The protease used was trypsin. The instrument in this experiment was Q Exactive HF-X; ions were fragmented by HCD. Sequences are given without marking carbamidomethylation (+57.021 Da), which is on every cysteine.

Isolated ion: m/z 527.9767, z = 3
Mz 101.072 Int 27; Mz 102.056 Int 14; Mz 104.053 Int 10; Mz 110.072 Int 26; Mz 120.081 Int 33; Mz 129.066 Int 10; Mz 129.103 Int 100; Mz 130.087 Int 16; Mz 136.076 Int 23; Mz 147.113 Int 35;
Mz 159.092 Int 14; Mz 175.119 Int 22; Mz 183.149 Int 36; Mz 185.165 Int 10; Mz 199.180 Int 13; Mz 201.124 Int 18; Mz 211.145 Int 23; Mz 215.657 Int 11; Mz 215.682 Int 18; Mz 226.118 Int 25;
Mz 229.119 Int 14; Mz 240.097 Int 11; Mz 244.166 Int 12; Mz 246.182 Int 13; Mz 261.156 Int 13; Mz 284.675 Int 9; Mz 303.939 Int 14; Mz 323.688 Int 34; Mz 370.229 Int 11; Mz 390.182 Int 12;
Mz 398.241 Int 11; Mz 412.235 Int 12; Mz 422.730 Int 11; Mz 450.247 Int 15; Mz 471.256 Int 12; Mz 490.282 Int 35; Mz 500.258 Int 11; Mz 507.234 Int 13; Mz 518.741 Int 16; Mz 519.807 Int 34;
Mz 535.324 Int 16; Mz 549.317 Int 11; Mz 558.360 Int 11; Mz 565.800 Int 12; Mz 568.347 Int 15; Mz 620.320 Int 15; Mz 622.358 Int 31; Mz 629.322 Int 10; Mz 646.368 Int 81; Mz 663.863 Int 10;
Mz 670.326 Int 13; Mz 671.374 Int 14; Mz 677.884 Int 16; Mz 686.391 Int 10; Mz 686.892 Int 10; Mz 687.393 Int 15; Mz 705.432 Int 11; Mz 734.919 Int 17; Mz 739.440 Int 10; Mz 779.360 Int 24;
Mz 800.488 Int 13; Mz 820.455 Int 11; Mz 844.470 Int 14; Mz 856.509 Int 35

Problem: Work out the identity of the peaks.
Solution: {"175.12": "y1", "450.25": "y3", "549.32": "y4", "646.37": "y5", "323.69": "y5++", "856.51": "y7", "622.36": "y11++", "686.39": "y12++", "734.92": "y13++", "490.28": "y13+++", "211.15": "b2", "412.24": "b8++", "677.88": "y12-NH3++", "183.15": "a2", "101.07": "imm(Q)", "120.08": "imm(F)", "686.89": "y12++ isotope", "687.39": "y12++ 2nd isotope"}

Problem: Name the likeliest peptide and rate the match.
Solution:
* LPQTGTKPLPVFQR	99%